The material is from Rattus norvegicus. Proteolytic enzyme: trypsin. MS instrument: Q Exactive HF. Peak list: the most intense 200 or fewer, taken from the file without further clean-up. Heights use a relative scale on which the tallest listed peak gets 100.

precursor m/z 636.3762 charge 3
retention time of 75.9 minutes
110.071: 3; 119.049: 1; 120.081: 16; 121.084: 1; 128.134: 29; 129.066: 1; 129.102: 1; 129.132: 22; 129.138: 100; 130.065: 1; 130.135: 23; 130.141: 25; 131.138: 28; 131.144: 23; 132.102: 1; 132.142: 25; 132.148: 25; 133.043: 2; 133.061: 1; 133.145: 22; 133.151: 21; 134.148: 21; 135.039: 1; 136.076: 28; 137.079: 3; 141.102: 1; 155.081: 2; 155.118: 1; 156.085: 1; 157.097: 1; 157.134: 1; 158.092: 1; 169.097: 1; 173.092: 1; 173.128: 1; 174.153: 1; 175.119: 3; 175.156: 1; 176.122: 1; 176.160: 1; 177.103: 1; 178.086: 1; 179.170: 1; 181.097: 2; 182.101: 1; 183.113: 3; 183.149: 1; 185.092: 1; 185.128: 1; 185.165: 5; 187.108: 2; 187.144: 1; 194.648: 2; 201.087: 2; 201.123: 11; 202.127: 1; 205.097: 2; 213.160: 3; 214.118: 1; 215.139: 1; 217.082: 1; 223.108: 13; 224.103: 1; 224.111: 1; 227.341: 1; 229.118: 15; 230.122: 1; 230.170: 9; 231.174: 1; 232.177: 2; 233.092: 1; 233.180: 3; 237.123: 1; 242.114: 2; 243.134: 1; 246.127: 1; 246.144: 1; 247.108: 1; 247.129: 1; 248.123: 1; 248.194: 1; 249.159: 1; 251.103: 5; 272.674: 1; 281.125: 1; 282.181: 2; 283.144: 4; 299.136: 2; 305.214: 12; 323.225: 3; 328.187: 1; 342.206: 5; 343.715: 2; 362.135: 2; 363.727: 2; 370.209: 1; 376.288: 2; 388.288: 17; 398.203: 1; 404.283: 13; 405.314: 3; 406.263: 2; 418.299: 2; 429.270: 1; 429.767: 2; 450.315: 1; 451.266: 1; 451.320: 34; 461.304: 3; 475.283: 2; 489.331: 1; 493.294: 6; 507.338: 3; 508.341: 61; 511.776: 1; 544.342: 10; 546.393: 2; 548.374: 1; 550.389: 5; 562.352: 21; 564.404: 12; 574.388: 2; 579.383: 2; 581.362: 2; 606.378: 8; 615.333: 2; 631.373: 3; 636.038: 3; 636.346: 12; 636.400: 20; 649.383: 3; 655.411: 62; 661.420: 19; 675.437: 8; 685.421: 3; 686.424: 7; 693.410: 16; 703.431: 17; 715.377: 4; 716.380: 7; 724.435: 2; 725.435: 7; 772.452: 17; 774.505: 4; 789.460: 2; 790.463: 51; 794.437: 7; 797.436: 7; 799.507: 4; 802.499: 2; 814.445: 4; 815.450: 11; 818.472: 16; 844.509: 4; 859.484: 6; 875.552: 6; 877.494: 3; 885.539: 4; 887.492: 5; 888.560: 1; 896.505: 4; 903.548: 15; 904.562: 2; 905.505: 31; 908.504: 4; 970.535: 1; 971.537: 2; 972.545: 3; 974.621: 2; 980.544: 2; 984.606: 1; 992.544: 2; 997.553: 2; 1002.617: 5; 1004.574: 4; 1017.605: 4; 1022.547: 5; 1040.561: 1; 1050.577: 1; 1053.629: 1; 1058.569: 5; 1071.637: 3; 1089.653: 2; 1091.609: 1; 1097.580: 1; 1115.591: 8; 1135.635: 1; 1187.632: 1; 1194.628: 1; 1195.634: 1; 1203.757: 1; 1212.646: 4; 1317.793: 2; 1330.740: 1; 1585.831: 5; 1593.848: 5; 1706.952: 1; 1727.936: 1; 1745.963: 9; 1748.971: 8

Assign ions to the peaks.
451.320 y1, 508.341 y2, 655.411 y3, 818.472 y4, 905.505 y5, 1004.574 y6, 562.352 b2, 675.437 b3, 790.463 b4, 903.548 b5, 1002.617 b6, 1089.653 b7, 887.492 y5-H2O, 544.342 b2-H2O, 272.674 b2-H2O++, 772.452 b4-H2O, 885.539 b5-H2O, 984.606 b6-H2O, 493.294 b6-NH3++, 1071.637 b7-H2O, 875.552 a5, 974.621 a6, 169.097 internal-VS-H2O, 177.103 internal-FG-CO, 185.165 internal-LV-CO, 187.108 internal-VS, 201.123 internal-LD-CO, 205.097 internal-FG, 213.160 internal-LV, 223.108 internal-SY-CO, 229.118 internal-LD, 233.092 internal-SY-H2O, 251.103 internal-SY, 328.187 internal-DLV, 546.393 internal-K(tmtpro)L, 661.420 internal-K(tmtpro)LD, 774.505 internal-K(tmtpro)LDL, 120.081 imm F, 136.076 imm Y, 305.214 tag ion, 128.134 reporter ion, 129.132 reporter ion, 129.138 reporter ion, 130.135 reporter ion, 130.141 reporter ion, 131.138 reporter ion, 131.144 reporter ion, 132.142 reporter ion, 132.148 reporter ion, 133.145 reporter ion, 133.151 reporter ion, 134.148 reporter ion, 121.084 imm F iso1, 137.079 imm Y iso1, 202.127 internal-LD-CO iso1, 224.111 internal-SY-CO iso1, 230.122 internal-LD iso1

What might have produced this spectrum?
EK(tmtpro)LDLVSYFGK(tmtpro)
Confidence: 99%